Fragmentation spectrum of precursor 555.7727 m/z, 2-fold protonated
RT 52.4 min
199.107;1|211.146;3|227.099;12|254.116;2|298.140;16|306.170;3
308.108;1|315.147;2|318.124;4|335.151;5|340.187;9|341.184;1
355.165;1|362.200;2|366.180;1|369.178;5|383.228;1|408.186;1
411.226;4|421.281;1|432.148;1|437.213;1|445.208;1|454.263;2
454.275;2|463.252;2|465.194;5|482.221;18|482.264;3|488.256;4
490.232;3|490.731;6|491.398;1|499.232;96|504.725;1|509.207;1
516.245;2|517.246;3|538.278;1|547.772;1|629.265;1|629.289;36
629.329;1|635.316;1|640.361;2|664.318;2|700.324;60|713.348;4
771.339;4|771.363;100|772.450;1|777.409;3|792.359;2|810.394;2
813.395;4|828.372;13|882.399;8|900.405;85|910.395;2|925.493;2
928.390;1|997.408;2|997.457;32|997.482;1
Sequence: IPEAAFFC[+57.0215]R, probability 0.50 / LPEAAFFC[+57.0215]R, probability 0.50
The I/L forms fit the peaks equally well.
Neutral mass: 1109.531 Da
Assigned peaks (top candidate): 211.146 = b2, 298.140 = int(PEA), 308.108 = int(FC[+57.0215]), 315.147 = y4^2, 318.124 = y2-NH3, 335.151 = y2, 340.187 = b3, 366.180 = int(AFF), 369.178 = int(PEAA), 383.228 = a4, 411.226 = b4, 465.194 = y3-NH3, 482.221 = y3, 482.264 = b5, 490.232 = y8-H2O^2, 499.232 = y8^2, 516.245 = int(PEAAF), 629.289 = y4, 629.329 = b6, 700.324 = y5, 771.363 = y6, 882.399 = y7-H2O, 900.405 = y7, 997.457 = y8

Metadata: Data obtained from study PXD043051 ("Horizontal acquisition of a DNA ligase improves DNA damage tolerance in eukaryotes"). In terms of species, the sample is from Adineta vaga. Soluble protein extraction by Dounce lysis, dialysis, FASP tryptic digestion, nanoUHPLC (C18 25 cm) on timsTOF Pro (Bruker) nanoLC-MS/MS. Experimental condition: material: whole animal soluble protein extract. The protease used was trypsin. The peptides were measured on timsTOF Pro.